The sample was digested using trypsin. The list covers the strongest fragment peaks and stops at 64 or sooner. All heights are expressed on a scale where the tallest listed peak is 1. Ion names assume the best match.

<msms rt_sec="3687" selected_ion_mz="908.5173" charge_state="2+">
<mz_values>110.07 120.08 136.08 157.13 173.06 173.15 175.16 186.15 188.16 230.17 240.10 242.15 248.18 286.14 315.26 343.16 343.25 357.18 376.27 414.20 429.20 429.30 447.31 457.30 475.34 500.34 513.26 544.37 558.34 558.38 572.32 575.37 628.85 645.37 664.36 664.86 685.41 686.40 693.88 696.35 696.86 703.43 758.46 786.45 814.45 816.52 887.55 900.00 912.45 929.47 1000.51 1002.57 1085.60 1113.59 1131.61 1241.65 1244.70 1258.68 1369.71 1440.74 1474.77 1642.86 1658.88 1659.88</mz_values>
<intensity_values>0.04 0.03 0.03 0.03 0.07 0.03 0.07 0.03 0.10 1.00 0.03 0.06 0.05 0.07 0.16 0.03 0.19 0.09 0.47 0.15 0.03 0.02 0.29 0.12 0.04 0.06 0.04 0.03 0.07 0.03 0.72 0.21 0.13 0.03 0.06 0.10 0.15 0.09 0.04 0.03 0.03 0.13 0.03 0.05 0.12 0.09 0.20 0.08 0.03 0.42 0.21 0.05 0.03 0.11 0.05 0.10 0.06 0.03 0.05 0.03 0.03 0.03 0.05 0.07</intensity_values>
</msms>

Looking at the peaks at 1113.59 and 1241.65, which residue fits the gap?
The step is 128.06; glutamine (Q) has residue mass 128.06 and matches it.

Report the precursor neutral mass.
A neutral mass of 1815.020 Da follows from (m/z − 1.00728) × 2.

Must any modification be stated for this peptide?
Yes. Present: a TMT 6/10/11-plex tag on the N-terminus and a TMT 6/10/11-plex tag on K12.

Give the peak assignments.
376.27: y1 +K(tmt)
447.31: y2 +A
575.37: y3 +Q
703.43: y4 +Q
816.52: y5 +L
887.55: y6 +A
1002.57: y7 +D
1131.61: y8 +E
1244.70: y9 +L
343.25: b1 +(tmt)-L
457.30: b2 +N
572.32: b3 +D
685.41: b4 +L
814.45: b5 +E
929.47: b6 +D
1000.51: b7 +A
1113.59: b8 +L
1241.65: b9 +Q
1369.71: b10 +Q
1440.74: b11 +A
558.34: y3-17
686.40: y4-17
912.45: b6-17
315.26: a1
429.30: a2
786.45: a5
1085.60: a8
900.00: precursor-17(2+)
242.15: int. LQ
343.16: int. NDL
429.20: int. LEDA
230.17: whole tag

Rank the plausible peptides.
  (tmt)-LNDLEDALQQAK(tmt) 99%

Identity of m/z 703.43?
m/z 703.43: y4, the last 4 residues (QQAK), charge 1+.